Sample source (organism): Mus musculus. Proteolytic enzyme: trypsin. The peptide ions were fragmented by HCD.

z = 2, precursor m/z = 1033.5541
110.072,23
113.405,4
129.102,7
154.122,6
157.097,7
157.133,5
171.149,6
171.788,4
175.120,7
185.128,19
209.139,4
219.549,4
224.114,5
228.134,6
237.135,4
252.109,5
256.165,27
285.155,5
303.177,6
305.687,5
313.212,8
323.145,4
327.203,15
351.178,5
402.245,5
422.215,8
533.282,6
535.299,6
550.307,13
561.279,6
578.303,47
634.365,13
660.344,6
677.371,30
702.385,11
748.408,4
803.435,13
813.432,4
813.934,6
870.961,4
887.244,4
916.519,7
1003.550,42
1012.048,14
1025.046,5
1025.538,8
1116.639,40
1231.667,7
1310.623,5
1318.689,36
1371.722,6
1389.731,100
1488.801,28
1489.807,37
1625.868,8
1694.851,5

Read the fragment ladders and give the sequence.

The precursor m/z of 1033.5541 at charge 2+ translates to a neutral mass of 2065.094 Da.

y series, reading in from the C-terminus, initial value water plus a proton (19.018):
y1 175.120: +156.102 = R
y2 303.177: +128.057 = Q
y3 402.245: +99.068 = V
y ion 702.385: +300.140 = a gap that could be H + Y, or N + W
y ion 803.435: +101.050 = T
y ion 916.519: +113.084 = L/I
y ion 1003.550: +87.031 = S
y ion 1116.639: +113.089 = L/I
y ion 1231.667: +115.028 = D
y ion 1318.689: +87.022 = S
y ion 1389.731: +71.042 = A
y ion 1488.801: +99.070 = V
y ion 1625.868: +137.067 = H
Step from the last y ion to MH+: 440.23 = an unresolved gap

Reading the b ions from the N-terminus, with a proton (1.007) as the start:
b ion 157.097: +156.090 = a gap that could be R, or G + V
b ion 256.165: +99.068 = V
b ion 327.203: +71.038 = A
b ion 578.303: +251.100 = a gap that could be H + N
b ion 677.371: +99.068 = V
b ion 748.408: +71.037 = A

b 327.203 plus y 1625.868 differs from the neutral mass plus two protons by 114.04 = N

Result: {156.090}VANHVASDLSLT{300.140}VQR, incomplete where a mass is shown. L is written for L/I.

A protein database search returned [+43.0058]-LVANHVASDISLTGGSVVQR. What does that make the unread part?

Gap 156.090 -> [+43.0058]-L (156.090)
Gap 300.140 -> GGSV (300.143)
The peptide's calculated mass is 2065.092 Da.

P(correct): 90%
Explained peaks:
110.072 → imm. H
129.102 → a1
157.097 → b1
175.120 → y1
209.139 → internal HV-CO
224.114 → internal NH-CO
228.134 → internal VQ
237.135 → internal HV
252.109 → internal NH
256.165 → b2
285.155 → internal VAN
303.177 → y2
323.145 → internal ANH
327.203 → b3
351.178 → internal NHV
402.245 → y3
422.215 → internal VANH
550.307 → y11-NH3 2+
561.279 → b5-NH3
578.303 → b5
660.344 → b6-NH3
677.371 → b6
702.385 → y7
748.408 → b7
803.435 → y8
813.432 → y16 2+
813.934 → y16 2+ 13C
916.519 → y9
1003.550 → y10
1025.046 → p-NH3 2+
1116.639 → y11
1231.667 → y12
1318.689 → y13
1371.722 → y14-H2O
1389.731 → y14
1488.801 → y15
1489.807 → y15 13C
1625.868 → y16